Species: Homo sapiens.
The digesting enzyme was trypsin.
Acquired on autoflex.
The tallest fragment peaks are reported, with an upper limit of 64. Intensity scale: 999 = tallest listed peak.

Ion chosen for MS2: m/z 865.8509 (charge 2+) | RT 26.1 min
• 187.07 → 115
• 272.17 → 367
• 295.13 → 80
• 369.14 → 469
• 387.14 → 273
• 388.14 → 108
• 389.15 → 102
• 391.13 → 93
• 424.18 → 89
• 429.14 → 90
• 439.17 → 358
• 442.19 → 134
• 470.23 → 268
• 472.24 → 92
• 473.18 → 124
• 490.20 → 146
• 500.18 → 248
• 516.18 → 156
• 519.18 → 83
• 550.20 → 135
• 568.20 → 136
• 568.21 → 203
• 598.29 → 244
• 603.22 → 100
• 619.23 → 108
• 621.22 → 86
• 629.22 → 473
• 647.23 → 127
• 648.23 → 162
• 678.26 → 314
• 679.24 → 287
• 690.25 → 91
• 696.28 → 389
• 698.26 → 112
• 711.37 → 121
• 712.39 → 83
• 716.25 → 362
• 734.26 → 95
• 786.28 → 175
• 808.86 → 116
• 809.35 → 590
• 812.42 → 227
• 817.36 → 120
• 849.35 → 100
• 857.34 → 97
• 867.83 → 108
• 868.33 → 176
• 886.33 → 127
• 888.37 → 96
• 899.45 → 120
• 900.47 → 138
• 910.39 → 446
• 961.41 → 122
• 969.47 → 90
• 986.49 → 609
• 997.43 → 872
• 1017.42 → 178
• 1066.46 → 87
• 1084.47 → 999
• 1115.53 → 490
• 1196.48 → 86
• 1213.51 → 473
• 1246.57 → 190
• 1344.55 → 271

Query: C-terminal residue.
That is arginine (R).

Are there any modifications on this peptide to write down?
Yes, this peptide has phosphorylation on S13.

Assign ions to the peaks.
mz,ion
272.17,y2
439.17,y3
568.21,y4
696.28,y5
809.35,y6
910.39,y7
997.43,y8
1084.47,y9
1213.51,y10
1344.55,y11
387.14,b4
647.23,b6
734.26,b7
470.23,y4-H3PO4
550.20,y4-H2O
598.29,y5-H3PO4
678.26,y5-H2O
679.24,y5-NH3
711.37,y6-H3PO4
812.42,y7-H3PO4
899.45,y8-H3PO4
986.49,y9-H3PO4
1066.46,y9-H2O
1115.53,y10-H3PO4
1196.48,y10-NH3
1246.57,y11-H3PO4
369.14,b4-H2O
500.18,b5-H2O
629.22,b6-H2O
716.25,b7-H2O
1017.42,b10-H2O
619.23,a6
857.34,p-NH3++
187.07,GE internal
472.24,TLQE internal

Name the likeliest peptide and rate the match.
EAGEMESSTLQES[+79.9663]PR 99%

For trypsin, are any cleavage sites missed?
None.